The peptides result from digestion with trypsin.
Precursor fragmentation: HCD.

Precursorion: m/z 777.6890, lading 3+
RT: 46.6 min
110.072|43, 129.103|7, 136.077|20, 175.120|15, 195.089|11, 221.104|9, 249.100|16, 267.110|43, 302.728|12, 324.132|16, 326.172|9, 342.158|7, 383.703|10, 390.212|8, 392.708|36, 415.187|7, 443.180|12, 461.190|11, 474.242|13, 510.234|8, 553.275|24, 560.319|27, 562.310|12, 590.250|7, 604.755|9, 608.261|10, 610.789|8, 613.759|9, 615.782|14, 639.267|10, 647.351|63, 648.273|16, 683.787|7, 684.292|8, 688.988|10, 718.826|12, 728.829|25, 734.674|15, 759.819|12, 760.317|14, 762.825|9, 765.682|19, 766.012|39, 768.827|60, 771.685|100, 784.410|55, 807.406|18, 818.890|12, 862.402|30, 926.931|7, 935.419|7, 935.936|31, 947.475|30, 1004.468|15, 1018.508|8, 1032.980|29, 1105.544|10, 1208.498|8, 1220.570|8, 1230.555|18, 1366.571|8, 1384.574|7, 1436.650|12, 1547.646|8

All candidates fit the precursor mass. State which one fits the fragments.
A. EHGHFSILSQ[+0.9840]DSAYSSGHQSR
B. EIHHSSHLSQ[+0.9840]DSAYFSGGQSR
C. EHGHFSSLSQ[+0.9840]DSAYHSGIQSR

Answer: C
Looking at matched b and y ions, we get 11 for A, 2 for B and 27 for C.

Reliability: 0.99
Ions assigned:
mz,ion
110.072,immonium H
136.077,immonium Y
175.120,y1
195.089,internal HG
249.100,b2-H2O
267.110,b2
324.132,b3
342.158,internal GHF
383.703,y7-H2O(2+)
390.212,y3
392.708,y7(2+)
443.180,b4-H2O
461.190,b4
474.242,y8(2+)
553.275,y10(2+)
560.319,y5
590.250,b5-H2O
604.755,b11-H2O(2+)
608.261,b5
610.789,y11(2+)
613.759,b11(2+)
647.351,y6
648.273,b12-H2O(2+)
683.787,b13-H2O(2+)
684.292,b13-H2O(2+) isotope
688.988,y19(3+)
718.826,y13(2+)
734.674,y20(3+)
771.685,precursor-H2O(3+)
784.410,y7
818.890,y15(2+)
862.402,y16(2+)
926.931,y17-H2O(2+)
935.936,y17(2+)
947.475,y8
1004.468,y18(2+)
1018.508,y9
1032.980,y19(2+)
1105.544,y10
1208.498,b11-H2O
1220.570,y11
1366.571,b13-H2O
1384.574,b13
1436.650,y13
1547.646,b14